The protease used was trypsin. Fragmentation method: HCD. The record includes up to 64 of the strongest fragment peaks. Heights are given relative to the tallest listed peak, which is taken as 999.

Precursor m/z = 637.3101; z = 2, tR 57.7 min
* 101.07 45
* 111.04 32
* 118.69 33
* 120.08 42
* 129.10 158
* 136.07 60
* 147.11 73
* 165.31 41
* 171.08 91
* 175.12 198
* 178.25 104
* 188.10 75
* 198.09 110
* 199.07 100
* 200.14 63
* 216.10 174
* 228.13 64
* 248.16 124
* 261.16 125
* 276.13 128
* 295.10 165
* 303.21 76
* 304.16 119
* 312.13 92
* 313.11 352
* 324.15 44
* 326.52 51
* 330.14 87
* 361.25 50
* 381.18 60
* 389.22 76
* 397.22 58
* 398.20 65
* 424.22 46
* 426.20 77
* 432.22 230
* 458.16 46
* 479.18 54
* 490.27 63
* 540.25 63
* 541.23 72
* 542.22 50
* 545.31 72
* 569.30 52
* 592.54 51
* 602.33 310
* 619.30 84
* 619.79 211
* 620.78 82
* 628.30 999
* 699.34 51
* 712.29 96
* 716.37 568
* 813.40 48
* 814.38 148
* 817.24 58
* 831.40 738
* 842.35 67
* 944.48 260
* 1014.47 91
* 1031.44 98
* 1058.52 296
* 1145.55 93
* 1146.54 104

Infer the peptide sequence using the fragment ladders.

For the precursor at m/z 637.3101 in charge state 2+, the neutral mass is 1272.606 Da.

y ladder as read from the C-terminus, with water plus a proton (19.018) as the base:
y1 175.12: +156.10 = R
y2 304.16: +129.04 = E
y3 432.22: +128.06 = Q
y4 545.31: +113.09 = L/I
y5 602.33: +57.02 = G
y6 716.37: +114.04 = N
y7 831.40: +115.03 = D
y8 944.48: +113.08 = L/I
y9 1058.52: +114.04 = N
y10 1145.55: +87.03 = S
Delta mass, final y ion to intact peptide (MH+): 128.06 = Q

b ladder, read from the N-terminal end, beginning with a proton (1.007):
b2 216.10: +215.09 = possibly N + T, or Q + S
b3 330.14: +114.04 = N

This spectrum was matched to QSNLDNGLQER, which has a computed mass of 1272.606 Da. Telling L from I takes more than these masses.

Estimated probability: 0.99
Fragment annotation: 101.07 is a1; 175.12 is y1; 188.10 is a2; 198.09 is b2-H2O; 199.07 is b2-NH3; 200.14 is internal-NL-CO; 216.10 is b2; 228.13 is internal-NL; 304.16 is y2; 312.13 is b3-H2O; 313.11 is b3-NH3; 330.14 is b3; 426.20 is b4-NH3; 432.22 is y3; 540.25 is b5-H2O; 541.23 is b5-NH3; 545.31 is y4; 602.33 is y5; 628.30 is parent-H2O 2+; 699.34 is y6-NH3; 712.29 is b7-NH3; 716.37 is y6; 814.38 is y7-NH3; 831.40 is y7; 944.48 is y8; 1058.52 is y9; 1145.55 is y10